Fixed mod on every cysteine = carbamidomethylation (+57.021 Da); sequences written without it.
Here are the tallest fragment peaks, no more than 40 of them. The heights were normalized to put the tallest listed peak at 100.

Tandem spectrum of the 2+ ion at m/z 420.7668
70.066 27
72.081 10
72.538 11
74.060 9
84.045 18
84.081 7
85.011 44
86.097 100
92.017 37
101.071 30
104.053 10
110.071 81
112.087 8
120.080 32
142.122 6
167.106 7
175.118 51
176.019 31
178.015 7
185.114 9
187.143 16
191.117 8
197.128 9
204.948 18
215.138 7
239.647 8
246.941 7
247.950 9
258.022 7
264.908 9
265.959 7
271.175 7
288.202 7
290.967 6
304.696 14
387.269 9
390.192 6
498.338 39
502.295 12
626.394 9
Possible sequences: {"LTQPLIR": "50%", "LTQPLLR": "50%"}
These differ only by I and L, which have the same mass.
Observed mass: 839.519 Da
Ion assignments, assuming the first:
y1 +R	175.12
y2 +I	288.20
y4 +PL	498.34
y5 +Q	626.39
b2 +LT	215.14
y2-NH3	271.18
b2-H2O	197.13
a2	187.14
P immonium	70.07
T immonium	74.06
Q-NH3 immonium	84.05
L/I immonium	86.10
Q immonium	101.07
R-NH3 immonium	112.09

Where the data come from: Sample species: Nitrospira moscoviensis. Conditions of this sample: run type: fraction series; strain: M-1; genome: NZ_CP011801.1; material: cells; medium: NOB mineral salts medium with nitrite; setting: membrane bioreactor, steady state; extract: soluble protein fraction, high pH reversed-phase fractionated; fraction: high pH fraction 4. Proteins were cut into peptides with trypsin. The peptides were measured on Q Exactive.